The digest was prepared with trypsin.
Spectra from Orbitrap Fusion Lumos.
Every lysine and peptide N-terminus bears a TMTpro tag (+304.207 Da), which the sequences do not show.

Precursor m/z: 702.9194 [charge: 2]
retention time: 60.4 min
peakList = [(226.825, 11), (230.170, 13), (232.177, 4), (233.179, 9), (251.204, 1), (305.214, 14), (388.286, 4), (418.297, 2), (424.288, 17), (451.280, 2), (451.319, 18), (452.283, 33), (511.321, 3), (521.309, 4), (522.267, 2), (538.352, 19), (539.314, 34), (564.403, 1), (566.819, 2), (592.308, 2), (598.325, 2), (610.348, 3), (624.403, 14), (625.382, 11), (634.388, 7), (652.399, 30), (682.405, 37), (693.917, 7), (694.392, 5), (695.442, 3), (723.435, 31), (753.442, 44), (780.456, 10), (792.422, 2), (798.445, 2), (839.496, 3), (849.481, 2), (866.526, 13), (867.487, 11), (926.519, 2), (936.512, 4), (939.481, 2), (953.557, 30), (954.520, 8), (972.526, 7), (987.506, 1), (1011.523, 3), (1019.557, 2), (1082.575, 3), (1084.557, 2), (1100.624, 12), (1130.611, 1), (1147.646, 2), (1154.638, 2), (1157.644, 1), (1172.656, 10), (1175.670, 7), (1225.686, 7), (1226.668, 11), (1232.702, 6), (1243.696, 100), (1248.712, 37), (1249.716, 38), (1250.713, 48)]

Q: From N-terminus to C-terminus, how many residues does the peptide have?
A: 8 amino acid residues.

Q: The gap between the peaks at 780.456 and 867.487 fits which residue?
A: The gap comes to 87.031. The residue that fits is serine (S), residue mass 87.032.

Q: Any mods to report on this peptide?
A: None.

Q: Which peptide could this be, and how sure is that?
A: {"FSIAGSSK": 0.99}

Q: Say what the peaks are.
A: 451.319 (y1); 538.352 (y2); 625.382 (y3); 682.405 (y4); 753.442 (y5); 866.526 (y6); 953.557 (y7); 452.283 (b1); 539.314 (b2); 652.399 (b3); 723.435 (b4); 780.456 (b5); 867.487 (b6); 954.520 (b7); 521.309 (b2-H2O); 634.388 (b3-H2O); 849.481 (b6-H2O); 936.512 (b7-H2O); 424.288 (a1); 511.321 (a2); 624.403 (a3); 695.442 (a4); 839.496 (a6); 926.519 (a7); 693.917 (precursor-H2O 2+); 305.214 (tag ion)